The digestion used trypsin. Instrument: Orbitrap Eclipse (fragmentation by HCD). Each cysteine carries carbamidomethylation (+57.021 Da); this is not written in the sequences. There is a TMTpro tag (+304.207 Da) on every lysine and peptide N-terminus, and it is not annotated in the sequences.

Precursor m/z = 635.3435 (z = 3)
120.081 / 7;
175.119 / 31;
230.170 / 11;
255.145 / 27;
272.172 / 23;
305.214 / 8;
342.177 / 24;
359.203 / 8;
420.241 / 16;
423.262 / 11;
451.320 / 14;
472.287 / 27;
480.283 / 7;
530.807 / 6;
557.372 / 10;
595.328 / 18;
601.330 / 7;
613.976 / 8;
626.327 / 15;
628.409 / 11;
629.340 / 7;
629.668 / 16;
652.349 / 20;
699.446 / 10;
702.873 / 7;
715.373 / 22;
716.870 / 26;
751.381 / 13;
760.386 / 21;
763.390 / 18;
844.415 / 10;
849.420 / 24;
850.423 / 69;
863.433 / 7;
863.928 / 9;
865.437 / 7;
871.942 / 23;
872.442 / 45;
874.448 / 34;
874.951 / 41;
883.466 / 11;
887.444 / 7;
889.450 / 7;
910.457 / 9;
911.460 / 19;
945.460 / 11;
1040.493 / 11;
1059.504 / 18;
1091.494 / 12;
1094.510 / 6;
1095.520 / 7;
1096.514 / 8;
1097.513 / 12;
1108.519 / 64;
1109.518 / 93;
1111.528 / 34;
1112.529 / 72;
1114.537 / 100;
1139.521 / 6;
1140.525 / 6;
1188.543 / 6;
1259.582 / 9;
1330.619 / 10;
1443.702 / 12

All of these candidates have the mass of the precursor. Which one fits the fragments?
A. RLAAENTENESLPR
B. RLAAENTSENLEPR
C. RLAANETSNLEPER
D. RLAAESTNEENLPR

Final answer: A, RLAAENTENESLPR.

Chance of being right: 0.99
Interpreted peaks:
175.12  y1
472.29  y4
255.15  y2-NH3
716.87  b10(2+)
272.17  y2
715.37  y6
760.39  b11(2+)
652.35  b9(2+)
595.33  b8(2+)
1059.50  y9
629.67  parent-NH3(3+)
751.38  b11-H2O(2+)
1443.70  y13
945.46  y8
628.41  b3-NH3
423.26  b5(2+)
844.42  y7
699.45  b4-NH3
1330.62  y12
557.37  b2-NH3
1259.58  y11
305.21  whole tag
601.33  y5
629.34  parent-H2O(3+)
480.28  b6(2+)
1188.54  y10
530.81  b7(2+)
Looks chimeric with: DSAQGFPSR (2+), giving y3 359.20, b5 763.39, y8 849.42, b6 910.46